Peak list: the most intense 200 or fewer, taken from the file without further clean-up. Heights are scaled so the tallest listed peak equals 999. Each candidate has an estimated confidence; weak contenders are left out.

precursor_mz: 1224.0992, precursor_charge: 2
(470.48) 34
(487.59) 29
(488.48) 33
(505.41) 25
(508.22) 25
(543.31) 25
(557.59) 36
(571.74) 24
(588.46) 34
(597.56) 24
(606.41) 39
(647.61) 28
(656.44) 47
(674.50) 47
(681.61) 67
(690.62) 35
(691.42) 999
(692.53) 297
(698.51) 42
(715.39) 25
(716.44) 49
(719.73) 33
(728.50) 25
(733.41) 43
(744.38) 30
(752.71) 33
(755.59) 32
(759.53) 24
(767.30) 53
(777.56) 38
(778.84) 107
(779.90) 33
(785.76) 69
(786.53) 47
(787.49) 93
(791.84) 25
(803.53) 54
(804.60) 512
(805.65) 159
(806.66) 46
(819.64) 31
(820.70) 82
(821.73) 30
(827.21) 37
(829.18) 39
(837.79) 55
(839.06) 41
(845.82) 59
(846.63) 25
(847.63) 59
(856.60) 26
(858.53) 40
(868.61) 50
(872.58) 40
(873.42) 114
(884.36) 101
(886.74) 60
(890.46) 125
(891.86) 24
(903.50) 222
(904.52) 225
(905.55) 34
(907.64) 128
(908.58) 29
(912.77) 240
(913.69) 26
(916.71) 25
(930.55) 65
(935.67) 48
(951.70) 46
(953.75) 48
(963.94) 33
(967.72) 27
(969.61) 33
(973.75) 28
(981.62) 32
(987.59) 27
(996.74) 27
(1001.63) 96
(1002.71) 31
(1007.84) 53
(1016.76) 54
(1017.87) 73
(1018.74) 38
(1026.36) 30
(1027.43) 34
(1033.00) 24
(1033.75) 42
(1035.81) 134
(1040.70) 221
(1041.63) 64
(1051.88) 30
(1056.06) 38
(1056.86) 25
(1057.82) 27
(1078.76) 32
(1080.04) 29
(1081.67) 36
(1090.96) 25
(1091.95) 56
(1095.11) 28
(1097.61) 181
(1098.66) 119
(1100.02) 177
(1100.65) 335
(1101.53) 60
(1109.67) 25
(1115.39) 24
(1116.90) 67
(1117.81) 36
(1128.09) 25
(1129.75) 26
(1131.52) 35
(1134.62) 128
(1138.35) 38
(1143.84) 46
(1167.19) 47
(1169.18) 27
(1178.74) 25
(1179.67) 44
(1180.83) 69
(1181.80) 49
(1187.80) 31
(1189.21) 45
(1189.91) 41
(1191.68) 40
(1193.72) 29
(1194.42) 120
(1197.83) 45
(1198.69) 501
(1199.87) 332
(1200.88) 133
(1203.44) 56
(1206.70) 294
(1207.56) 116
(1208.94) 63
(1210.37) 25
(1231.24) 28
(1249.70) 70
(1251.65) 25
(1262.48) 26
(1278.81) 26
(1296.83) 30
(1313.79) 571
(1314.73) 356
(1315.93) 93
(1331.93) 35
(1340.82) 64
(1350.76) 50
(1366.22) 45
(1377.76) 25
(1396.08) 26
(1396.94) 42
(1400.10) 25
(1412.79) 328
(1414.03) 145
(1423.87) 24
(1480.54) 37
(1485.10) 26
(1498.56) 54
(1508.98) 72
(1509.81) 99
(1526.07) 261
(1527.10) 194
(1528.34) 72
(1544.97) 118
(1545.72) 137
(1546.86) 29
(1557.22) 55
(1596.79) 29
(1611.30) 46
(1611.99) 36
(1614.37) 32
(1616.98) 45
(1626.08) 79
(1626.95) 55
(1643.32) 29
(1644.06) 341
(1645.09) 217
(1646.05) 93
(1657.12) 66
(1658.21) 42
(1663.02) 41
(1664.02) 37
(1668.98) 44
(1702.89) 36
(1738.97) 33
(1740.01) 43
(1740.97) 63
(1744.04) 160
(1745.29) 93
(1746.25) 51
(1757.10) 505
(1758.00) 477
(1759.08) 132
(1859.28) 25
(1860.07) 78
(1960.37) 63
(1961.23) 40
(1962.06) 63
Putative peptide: FTPAATDSMLVDTGHVLPQGAYR
Confidence: 99%
Theoretical neutral mass: 2446.1951 Da
Mass error: -4.6 ppm
Intensity explained: 47%
Cleavages seen: 11 of 22
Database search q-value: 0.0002
Organism: Myxococcus xanthus
Identified fragments: y6 (691.42), y7 (804.60), y8 (903.50), y9 (1040.70), y10 (1097.61), y11 (1198.69), y12 (1313.79), y13 (1412.79), y14 (1526.07), y16 (1744.04), b5 (488.48), b10 (1035.81), b11 (1134.62), b12 (1249.70), b13 (1350.76), b15 (1544.97), b16 (1644.06), b17 (1757.10), y7-NH3 (787.49), b9-H2O (904.52), b17-H2O (1738.97), y6 iso1 (692.53), y7 iso1 (805.65), b9-H2O iso1 (905.55), y9 iso1 (1041.63), y10 iso1 (1098.66), y11 iso1 (1199.87), y12 iso1 (1314.73), y14 iso1 (1527.10), b16 iso1 (1645.09), b17 iso1 (1758.00)

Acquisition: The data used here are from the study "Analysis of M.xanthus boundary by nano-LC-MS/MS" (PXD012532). Sample origin: Myxococcus xanthus DK 1622. Experimental condition: strain: DK1622; material: colony cells from interaction zone; medium: CTT agar (1.5%); pairing: wild type with wild type (non-boundary); genotype: wild type. Peptides were produced with trypsin as the protease. Fragment spectra were generated by CID and measured on LTQ Orbitrap Velos. Fragment tolerance: 0.5 m/z.